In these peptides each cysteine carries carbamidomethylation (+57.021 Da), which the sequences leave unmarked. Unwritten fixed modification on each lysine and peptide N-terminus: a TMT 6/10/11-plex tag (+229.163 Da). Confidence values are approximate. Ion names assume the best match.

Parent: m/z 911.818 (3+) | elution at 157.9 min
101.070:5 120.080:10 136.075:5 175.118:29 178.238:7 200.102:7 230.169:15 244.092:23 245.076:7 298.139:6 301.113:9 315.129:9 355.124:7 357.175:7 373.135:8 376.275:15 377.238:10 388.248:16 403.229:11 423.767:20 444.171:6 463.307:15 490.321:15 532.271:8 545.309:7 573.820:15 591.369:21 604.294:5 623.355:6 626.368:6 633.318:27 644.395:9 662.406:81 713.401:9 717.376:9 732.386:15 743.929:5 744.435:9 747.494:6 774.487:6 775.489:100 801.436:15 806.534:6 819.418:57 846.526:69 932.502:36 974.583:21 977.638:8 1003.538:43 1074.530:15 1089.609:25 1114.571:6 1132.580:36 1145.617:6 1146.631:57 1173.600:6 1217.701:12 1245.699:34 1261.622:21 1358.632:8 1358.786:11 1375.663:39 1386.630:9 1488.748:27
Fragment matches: Q immonium at 101.070, F immonium at 120.080, y1 at 175.118, internal AQ at 200.102, tag ion at 230.169, internal QD at 244.092, internal QDG at 301.113, internal AQD at 315.129, internal NEE-H2O at 355.124, internal INE at 357.175, internal NEE at 373.135, b1 at 377.238, y3 at 403.229, internal NEEA at 444.171, b2 at 490.321, y4 at 532.271, b3 at 591.369, y5 at 633.318, b4-H2O at 644.395, b4 at 662.406, y6 at 732.386, a5 at 747.494, b5 at 775.489, y7 at 819.418, b6 at 846.526, y8 at 932.502, b7 at 974.583, y9 at 1003.538, b8 at 1089.609, y10-H2O at 1114.571, y10 at 1132.580, b9 at 1146.631, a10 at 1217.701, b10 at 1245.699, y11 at 1261.622, y12-NH3 at 1358.632, b11 at 1358.786, y12 at 1375.663, y13 at 1488.748
First choice: FLTALAQDGVINEEALSVTELDR (near certain)
Mods: only the fixed ones | Explained intensity: 80% | Bonds covered: 21 of 22 | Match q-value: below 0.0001 | Protein match: BRO1 domain-containing protein (PDCD6IP, A0ABI7WEA7) | Location: 584-606 | Taxon: Felis catus | Residues the ladder does not order: L21-D22

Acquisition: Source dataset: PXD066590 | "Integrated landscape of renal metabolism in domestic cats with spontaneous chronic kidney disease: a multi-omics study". Sample: Felis catus. The sample: material: kidney cortex. The digesting enzyme was trypsin. MS used: Orbitrap Fusion Lumos.